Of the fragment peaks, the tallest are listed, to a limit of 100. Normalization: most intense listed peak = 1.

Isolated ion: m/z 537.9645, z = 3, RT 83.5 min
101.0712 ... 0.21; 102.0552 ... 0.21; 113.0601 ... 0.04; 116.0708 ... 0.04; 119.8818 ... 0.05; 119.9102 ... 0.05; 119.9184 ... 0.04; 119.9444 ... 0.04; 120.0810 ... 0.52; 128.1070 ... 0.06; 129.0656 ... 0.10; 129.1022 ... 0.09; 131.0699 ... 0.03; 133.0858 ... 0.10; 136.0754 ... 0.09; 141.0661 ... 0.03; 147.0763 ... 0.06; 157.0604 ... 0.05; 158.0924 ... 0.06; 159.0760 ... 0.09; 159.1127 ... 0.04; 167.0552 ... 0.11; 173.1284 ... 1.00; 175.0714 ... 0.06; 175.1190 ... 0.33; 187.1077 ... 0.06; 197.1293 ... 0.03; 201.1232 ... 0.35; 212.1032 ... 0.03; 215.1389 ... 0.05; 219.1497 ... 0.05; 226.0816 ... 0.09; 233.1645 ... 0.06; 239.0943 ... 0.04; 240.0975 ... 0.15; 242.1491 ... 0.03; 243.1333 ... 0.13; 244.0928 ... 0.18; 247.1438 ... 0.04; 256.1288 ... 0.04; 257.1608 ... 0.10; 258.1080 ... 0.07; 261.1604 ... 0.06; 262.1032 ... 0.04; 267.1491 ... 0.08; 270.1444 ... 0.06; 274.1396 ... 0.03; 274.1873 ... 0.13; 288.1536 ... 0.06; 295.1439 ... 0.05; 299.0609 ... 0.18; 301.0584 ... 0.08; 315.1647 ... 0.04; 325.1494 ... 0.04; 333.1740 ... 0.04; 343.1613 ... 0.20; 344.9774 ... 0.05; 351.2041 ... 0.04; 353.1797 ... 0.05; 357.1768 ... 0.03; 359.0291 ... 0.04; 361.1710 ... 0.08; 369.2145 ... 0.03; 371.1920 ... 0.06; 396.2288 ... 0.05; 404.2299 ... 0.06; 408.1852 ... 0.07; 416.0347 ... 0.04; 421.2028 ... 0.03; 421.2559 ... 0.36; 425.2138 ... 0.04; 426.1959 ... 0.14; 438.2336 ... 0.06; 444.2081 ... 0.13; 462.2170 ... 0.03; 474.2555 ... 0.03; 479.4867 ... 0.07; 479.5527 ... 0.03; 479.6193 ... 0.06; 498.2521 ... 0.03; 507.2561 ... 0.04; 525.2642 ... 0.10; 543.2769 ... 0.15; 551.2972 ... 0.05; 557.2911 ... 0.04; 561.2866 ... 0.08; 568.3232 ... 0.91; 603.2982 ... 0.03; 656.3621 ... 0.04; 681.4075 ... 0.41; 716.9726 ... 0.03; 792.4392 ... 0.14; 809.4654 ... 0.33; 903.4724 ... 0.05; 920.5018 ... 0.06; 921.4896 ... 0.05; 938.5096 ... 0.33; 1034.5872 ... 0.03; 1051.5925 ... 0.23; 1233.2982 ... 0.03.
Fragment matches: y1 (175.1190); y2 (274.1873); y3 (421.2559); y4 (568.3232); y5 (681.4075); y6 (809.4654); y7 (938.5096); y8 (1051.5925); b2 (201.1232); b3 (288.1536); b5 (462.2170); b6 (561.2866); y1-NH3 (158.0924); y2-NH3 (257.1608); y3-NH3 (404.2299); y4-NH3 (551.2972); y6-NH3 (792.4392); y7-H2O (920.5018); y7-NH3 (921.4896); b3-H2O (270.1444); b4-H2O (357.1768); b5-H2O (444.2081); b6-H2O (543.2769); b7-H2O (656.3621); a2 (173.1284); internal-SS-CO (147.0763); internal-SS-H2O (157.0604); internal-VS-CO (159.1127); internal-SS (175.0714); internal-VS (187.1077); internal-IE-CO (215.1389); internal-FV-CO (219.1497); internal-LF-CO (233.1645); internal-EQ-H2O (240.0975); internal-QL (242.1491); internal-IE (243.1333); internal-SSS-H2O (244.0928); internal-FV (247.1438); internal-VSS-H2O (256.1288); internal-EQ (258.1080); internal-LF (261.1604); internal-SSS (262.1032); internal-FF-CO (267.1491); internal-VSS (274.1396); internal-FF (295.1439); internal-IEQ-H2O (353.1797); internal-VSSS (361.1710); internal-IEQ (371.1920); imm(Q) (101.0712); imm(E) (102.0552); imm(F) (120.0810)
Interpretation: TVSSSVIEQLFFVR
Conf.: 0.99
Molecular formula: C74H118N18O22; Calculated mass: 1610.8668 Da; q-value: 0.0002

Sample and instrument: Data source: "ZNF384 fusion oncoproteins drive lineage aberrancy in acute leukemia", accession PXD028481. The sample analysed here came from Homo sapiens. The digest was prepared with trypsin. Precursors were fragmented using HCD; instrument: Q Exactive.